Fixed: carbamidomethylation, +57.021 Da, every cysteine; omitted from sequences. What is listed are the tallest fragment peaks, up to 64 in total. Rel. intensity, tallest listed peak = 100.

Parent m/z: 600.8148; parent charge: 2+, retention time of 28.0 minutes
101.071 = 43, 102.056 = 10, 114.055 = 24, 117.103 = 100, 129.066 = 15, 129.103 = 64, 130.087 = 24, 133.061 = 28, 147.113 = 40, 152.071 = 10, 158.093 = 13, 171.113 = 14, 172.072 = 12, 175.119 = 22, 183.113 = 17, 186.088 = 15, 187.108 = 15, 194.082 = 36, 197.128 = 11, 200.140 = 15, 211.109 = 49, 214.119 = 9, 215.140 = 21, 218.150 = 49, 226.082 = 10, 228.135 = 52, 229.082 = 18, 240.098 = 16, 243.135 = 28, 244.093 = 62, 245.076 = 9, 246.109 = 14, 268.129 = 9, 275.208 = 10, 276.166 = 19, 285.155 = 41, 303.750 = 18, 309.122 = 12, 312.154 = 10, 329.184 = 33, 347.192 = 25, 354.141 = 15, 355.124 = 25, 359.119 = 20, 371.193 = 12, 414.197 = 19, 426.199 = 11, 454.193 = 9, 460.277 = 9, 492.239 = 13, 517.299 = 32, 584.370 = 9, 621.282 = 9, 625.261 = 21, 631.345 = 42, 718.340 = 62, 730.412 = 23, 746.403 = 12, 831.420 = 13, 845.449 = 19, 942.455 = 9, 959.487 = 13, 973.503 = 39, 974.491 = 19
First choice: VQGADVNGLEAK
How sure: 0.99
Could also be: nothing close
PTMs: none; Precursor mass error: +0.4 ppm; Explained intensity: 48%; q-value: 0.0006; Protein: Thioredoxin-like protein TXL (Txl, Q7KMR7); Protein positions: 90-101; Species: Drosophila melanogaster; Precursor neutral mass: 1199.615 Da
Peak labels:
- y1, 147.11
- y2, 218.15
- y3, 347.19
- y4, 460.28
- y5, 517.30
- y6, 631.35
- y7, 730.41
- y8, 845.45
- y10, 973.50
- b2, 228.14
- b3, 285.16
- y1-18, 129.10
- y1-17, 130.09
- y3-18, 329.18
- b2-17, 211.11
- b3-17, 268.13
- b5-17, 454.19
- a2, 200.14
- internal-GAD, 244.09
- internal-GLEA, 371.19
- internal-NGLE, 414.20
- immonium Q, 101.07
- immonium E, 102.06

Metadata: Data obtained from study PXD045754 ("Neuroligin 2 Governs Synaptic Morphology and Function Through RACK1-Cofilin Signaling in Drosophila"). The sample originates from Drosophila melanogaster. Enzyme used for proteolysis: trypsin. Acquired on Q Exactive with HCD.